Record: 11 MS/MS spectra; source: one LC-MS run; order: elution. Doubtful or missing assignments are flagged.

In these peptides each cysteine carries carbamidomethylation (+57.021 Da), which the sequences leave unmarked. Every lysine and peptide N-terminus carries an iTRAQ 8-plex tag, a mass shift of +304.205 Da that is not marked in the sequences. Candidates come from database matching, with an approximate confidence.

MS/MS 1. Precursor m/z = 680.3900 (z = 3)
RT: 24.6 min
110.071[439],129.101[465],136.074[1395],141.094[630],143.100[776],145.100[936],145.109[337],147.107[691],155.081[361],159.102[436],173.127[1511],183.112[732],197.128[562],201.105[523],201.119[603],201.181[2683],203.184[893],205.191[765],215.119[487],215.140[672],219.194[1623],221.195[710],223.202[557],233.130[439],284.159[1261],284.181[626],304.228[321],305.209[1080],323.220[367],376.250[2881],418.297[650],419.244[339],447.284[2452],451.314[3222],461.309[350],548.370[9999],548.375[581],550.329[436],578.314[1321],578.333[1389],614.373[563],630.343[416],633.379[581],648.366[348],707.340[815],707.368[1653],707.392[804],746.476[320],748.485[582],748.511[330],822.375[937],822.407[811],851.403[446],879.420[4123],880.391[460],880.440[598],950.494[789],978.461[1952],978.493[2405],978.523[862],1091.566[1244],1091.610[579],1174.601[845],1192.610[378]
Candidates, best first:
1. AAMEDGVLTVTVPK | 99%
PTMs: only the fixed ones | Molecular formula: C76[13C]14H155N21[15N]2O27S | Stretches of unproven order: T11-V12
Ions assigned: y_2 548.370, b_6 879.420, y_1 451.314, b_1 376.250, b_2 447.284, b_7 978.493, b_4 707.368, b_3 578.333, b_8 1091.566, b_9-H2O 1174.601, b_5 822.407, a_7 950.494, int(LT) 215.140, y_4 748.485, int(VP) 197.128, a_3 550.329, b_9 1192.610

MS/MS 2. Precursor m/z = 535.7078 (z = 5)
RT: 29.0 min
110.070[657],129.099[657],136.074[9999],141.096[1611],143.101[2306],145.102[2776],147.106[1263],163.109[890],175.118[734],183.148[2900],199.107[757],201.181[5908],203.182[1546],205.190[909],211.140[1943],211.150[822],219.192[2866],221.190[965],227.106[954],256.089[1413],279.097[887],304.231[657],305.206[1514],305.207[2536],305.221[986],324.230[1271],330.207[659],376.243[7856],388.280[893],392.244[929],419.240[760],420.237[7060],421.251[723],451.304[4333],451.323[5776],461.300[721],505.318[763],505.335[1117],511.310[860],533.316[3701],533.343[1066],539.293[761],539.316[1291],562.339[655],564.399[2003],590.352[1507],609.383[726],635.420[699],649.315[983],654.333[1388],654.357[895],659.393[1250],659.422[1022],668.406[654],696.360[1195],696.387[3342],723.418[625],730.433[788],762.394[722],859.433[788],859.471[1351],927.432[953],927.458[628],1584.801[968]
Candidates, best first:
1. AYDGTDPEKPLLMAIK | 90%
PTMs: only the fixed ones | Molecular formula: C100[13C]21H200N27[15N]3O34S | Stretches of unproven order: G4-D6, P7-A14
Ions assigned: Imm-Y 136.074, b_1 376.243, y_1 451.323, y_2 564.399, b_3 654.333, b_2 539.316, b_6 927.432, a_2 511.310

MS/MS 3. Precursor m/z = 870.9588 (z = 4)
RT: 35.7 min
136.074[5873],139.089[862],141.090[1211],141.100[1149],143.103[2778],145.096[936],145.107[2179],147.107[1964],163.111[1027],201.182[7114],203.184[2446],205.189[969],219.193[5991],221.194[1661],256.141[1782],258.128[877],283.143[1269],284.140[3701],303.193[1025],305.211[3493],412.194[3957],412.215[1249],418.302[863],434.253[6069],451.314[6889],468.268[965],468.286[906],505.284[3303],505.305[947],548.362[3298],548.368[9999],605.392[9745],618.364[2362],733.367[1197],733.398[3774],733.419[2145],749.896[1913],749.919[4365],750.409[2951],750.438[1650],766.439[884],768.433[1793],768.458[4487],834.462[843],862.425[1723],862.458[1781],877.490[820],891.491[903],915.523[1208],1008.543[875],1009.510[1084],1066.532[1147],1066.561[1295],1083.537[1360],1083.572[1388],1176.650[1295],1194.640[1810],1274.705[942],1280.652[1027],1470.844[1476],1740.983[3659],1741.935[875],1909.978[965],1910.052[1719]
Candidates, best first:
1. EALDEFGKPWQLNEGDGAFYGPK | 99%
PTMs: only the fixed ones | Molecular formula: C139[13C]21H238N37[15N]3O46 | Stretches of unproven order: L3-D4, P9-W10, L12-A18
Ions assigned: y_2 548.368, y_3 605.392, y_1 451.314, b_1 434.253, Imm-Y 136.074, y_4 768.458, b_8^2 749.919, int(PWQ) 412.194, b_4 733.398, int(PW) 284.140, intact tag 305.211, b_2 505.284, int(PW-CO) 256.141, b_5 862.458, b_11 1910.052, y_4-H2O 750.438, y_5 915.523, b_7 1066.532, b_6 1009.510, b_10^2 891.491, int(EFGK) 766.439

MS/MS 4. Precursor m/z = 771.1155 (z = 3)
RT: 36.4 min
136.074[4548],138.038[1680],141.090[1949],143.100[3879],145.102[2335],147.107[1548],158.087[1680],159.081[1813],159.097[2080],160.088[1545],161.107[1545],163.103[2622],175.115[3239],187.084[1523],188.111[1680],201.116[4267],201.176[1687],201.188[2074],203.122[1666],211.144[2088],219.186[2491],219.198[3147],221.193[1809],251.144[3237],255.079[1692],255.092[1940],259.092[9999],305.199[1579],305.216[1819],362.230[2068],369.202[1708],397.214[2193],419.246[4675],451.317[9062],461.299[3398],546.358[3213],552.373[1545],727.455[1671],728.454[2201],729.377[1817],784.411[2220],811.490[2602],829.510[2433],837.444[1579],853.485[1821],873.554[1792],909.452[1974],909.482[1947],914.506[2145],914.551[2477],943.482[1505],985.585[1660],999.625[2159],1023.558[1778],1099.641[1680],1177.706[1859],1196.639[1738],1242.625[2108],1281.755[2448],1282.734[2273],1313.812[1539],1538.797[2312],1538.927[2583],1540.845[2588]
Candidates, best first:
1. GVPVATVAVNNATNAGLLAVR | 90%
PTMs: only the fixed ones | Molecular formula: C94[13C]7H175N30[15N]O30 | Stretches of unproven order: P3-A5, V7-A8, V9-N10, T13-R21
Ions assigned: b_2 461.299, b_6-H2O 811.490, y_9 914.551, b_6 829.510, b_5 728.454, b_8 999.625, b_1 362.230, intact tag 305.216, y_12-NH3 1196.639, y_11 1099.641, y_10 985.585

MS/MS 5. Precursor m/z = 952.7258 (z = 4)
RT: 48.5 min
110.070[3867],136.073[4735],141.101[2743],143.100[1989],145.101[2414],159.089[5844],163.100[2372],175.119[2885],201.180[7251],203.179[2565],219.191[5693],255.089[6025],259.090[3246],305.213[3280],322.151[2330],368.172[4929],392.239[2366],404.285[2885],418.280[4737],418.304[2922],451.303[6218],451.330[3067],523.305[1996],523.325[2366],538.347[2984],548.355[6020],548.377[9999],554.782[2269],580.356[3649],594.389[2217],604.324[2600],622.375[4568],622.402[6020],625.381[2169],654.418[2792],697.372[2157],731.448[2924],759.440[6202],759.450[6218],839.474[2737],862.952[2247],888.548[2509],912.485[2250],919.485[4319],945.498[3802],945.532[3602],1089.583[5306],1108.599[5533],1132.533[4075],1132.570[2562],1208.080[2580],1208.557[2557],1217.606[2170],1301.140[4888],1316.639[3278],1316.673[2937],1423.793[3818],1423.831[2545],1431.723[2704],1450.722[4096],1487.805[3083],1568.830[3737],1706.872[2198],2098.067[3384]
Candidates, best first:
1. AFVHWYVGEGMEEGEFSEAREDLAALEK | 90%
PTMs: only the fixed ones | Molecular formula: C157[13C]14H255N41[15N]2O53S | Stretches of unproven order: A1-F2, G8-E9, M11-E12, E13-L26, E27-K28
Ions assigned: b_4 759.450, Imm-W 159.089, b_6 1108.599, y_21^2 1301.140, Imm-Y 136.073, b_3 622.375, b_10 1450.722, Imm-H 110.070, y_2 580.356, b_5 945.532, y_16 2098.067, intact tag 305.213, b_7^2 604.324, y_19^2 1208.080, b_2 523.325, a_3 594.389, b_9^2 697.372, y_7-H2O^2 523.305

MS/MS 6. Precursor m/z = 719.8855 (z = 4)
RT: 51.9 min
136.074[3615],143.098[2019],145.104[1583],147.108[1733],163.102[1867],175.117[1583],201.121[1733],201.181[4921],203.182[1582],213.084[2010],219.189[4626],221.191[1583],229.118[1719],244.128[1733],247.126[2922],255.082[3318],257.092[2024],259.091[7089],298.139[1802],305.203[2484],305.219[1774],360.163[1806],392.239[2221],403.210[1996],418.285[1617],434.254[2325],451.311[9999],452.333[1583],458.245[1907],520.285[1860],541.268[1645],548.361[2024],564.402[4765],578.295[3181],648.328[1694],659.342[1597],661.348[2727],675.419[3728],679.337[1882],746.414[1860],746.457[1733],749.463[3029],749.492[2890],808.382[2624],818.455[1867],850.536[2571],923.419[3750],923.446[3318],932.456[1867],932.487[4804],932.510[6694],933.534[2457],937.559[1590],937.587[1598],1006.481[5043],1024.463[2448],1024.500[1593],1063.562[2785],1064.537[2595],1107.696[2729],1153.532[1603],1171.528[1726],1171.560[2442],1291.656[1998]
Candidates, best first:
1. SGETEDTFIADLSVGLSTGQIK | 90%
PTMs: only the fixed ones | Molecular formula: C111[13C]14H206N30[15N]2O44 | Stretches of unproven order: G2-E3, T4-E5, I9-L16, G19-Q20
Ions assigned: y_1 451.311, b_7-H2O 1006.481, y_2 564.402, b_6 923.419, y_3-NH3 675.419, b_3 578.295, y_4 749.492, b_4-H2O 661.348, b_5 808.382, y_5 850.536, b_7 1024.463, b_1 392.239, int(SVG) 244.128, b_8 1171.528, b_8-H2O 1153.532, y_6 937.559

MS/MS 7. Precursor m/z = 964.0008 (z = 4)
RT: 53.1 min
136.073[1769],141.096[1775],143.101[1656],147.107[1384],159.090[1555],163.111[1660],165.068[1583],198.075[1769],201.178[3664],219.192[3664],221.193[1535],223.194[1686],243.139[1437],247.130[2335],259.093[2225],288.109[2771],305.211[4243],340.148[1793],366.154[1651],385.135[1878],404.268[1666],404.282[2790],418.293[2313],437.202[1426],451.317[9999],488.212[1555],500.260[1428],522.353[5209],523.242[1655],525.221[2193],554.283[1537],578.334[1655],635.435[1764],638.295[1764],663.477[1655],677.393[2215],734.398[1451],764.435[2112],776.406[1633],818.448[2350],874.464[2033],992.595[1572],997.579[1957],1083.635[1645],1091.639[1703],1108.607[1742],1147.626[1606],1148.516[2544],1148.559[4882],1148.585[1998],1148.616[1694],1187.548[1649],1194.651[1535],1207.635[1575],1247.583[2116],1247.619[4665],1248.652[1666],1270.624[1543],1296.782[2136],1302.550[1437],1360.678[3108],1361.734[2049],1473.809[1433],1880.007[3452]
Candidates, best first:
1. MLQSPDGDVIITNDGATILEQMDVDNQIAK | 90%
PTMs: only the fixed ones | Molecular formula: C150[13C]14H274N42[15N]2O57S2 | Stretches of unproven order: M1-Q3, P5-D8, T12-D23, V24-Q27
Ions assigned: y_1 451.317, y_2 522.353, b_8 1148.559, b_9 1247.619, intact tag 305.211, b_3 677.393, b_4 764.435, int(PDGD) 385.135, y_3 635.435, y_7 1091.639, b_11 1473.809

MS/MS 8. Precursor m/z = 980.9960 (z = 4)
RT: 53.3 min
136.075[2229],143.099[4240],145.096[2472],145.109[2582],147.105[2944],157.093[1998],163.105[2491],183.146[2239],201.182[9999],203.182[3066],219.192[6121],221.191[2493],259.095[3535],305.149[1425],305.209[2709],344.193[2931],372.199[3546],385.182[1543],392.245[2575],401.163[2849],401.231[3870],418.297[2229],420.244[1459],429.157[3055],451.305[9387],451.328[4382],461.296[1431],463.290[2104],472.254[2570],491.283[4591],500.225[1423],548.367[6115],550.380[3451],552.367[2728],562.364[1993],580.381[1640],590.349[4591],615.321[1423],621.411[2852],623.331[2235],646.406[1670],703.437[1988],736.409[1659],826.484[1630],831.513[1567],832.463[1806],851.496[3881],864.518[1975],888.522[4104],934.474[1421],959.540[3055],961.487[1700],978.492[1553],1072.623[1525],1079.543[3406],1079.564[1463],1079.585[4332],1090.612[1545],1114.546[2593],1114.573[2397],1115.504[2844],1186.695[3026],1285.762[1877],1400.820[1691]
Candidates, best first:
1. WVIQGAINVDIGANPSAEGGEEDESVDDQAVK | 90%
PTMs: only the fixed ones | Molecular formula: C154[13C]14H266N44[15N]2O61 | Stretches of unproven order: A6-N8, D10-D27, D28-A30, V31-K32
Ions assigned: b_1 491.283, b_2 590.349, b_5 888.522, y_2 550.380, b_8 1186.695, a_1 463.290, a_2 562.364, b_3 703.437, y_5 864.518, b_9 1285.762, b_4 831.513

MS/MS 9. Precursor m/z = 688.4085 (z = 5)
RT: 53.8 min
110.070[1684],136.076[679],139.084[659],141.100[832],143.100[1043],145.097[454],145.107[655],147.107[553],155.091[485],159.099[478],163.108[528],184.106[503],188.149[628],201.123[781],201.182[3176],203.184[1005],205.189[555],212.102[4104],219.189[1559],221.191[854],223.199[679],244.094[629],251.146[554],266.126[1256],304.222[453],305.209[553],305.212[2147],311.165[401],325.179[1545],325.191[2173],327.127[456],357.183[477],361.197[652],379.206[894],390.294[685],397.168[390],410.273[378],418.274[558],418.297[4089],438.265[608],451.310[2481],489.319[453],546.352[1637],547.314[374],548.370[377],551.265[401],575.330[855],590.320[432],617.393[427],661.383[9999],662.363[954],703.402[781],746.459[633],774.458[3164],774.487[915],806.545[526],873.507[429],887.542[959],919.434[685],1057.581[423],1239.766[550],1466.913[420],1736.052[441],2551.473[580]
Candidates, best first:
1. LQDILPNIIHQLGPDNLENLKK | 90%
PTMs: only the fixed ones | Molecular formula: C134[13C]21H261N40[15N]3O43 | Stretches of unproven order: P6-D15, N16-L17, E18-K21
Ions assigned: b_3 661.383, b_1 418.297, b_4 774.458, y_1 451.310, intact tag 305.212, Imm-H 110.070, b_2 546.352, b_5 887.542, int(IHQ) 379.206, int(PNIIH) 575.330, a_1 390.294, int(ILPN) 438.265, y_17 2551.473, y_5 1239.766, int(PDN) 327.127, y_7 1466.913

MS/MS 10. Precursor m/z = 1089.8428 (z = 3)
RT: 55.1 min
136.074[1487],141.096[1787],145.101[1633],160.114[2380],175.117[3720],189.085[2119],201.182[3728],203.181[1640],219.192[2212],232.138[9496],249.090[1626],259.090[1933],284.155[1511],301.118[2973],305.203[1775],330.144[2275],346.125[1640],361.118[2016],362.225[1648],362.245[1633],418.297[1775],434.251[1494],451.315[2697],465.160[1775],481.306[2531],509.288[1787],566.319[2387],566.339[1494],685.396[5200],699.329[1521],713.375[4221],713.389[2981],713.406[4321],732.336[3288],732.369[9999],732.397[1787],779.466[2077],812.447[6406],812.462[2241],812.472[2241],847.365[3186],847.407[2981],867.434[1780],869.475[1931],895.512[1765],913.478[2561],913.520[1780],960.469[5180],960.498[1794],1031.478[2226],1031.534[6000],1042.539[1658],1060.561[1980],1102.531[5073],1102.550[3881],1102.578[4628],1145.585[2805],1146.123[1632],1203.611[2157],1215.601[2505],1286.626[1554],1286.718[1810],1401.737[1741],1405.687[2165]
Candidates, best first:
1. GFGFVTM[+15.9949]TDESEMNDAIAALDGQSLDGR | 75%
2. GFGFVTMTDESEM[+15.9949]NDAIAALDGQSLDGR | 15%
Same sequence; the site is what is uncertain.
Ions assigned (best match): y_7 732.369, y_2 232.138, a_4 685.396, y_9 960.469, y_11 1102.550, y_1 175.117, b_4 713.389, y_8 847.407, a_2 481.306, b_3 566.319, y_3-NH3 330.144, b_5 812.462, b_10 1405.687, int(MND) 361.118, b_7 1060.561, b_6 913.520, b_6-H2O 895.512, b_7-H2O 1042.539, int(TDE) 346.125

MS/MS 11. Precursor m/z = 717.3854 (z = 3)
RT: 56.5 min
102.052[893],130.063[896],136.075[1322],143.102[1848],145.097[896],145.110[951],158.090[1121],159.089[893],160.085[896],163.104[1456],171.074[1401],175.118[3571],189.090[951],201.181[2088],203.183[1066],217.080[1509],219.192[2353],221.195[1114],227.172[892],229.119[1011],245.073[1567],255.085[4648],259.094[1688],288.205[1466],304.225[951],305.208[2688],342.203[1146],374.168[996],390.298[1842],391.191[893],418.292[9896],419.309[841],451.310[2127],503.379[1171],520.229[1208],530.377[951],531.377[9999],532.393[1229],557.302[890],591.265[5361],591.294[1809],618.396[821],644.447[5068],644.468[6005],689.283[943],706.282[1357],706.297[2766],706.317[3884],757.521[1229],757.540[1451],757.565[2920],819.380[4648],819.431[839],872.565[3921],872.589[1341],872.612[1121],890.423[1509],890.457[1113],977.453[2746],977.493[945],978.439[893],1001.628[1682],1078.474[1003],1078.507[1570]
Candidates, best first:
1. ILLLDEATSALDAESER | 99%
PTMs: only the fixed ones | Molecular formula: C85[13C]7H156N23[15N]O34 | Stretches of unproven order: S15-E16
Ions assigned: b_2 531.377, b_1 418.292, b_3 644.468, y_5 591.265, y_7 819.380, b_5 872.565, y_1 175.118, y_6 706.297, y_9 977.453, a_1 390.298, b_6 1001.628, y_10 1078.507, int(DE) 245.073, int(ES) 217.080, y_8 890.423, b_4 757.540, y_4 520.229, a_2 503.379, y_1-NH3 158.090, int(LD) 229.119, y_3-NH3 374.168, y_6-NH3 689.283, y_3 391.191, int(LL) 227.172

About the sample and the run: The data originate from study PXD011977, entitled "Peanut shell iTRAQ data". The biological source of the sample is Arachis hypogaea. Experimental condition: run type: fraction series; material: shell; extract: high-pH reversed-phase peptide fraction; itraq channels: mixed treatment conditions. Digestion protease: trypsin. Instrument used: TripleTOF 5600.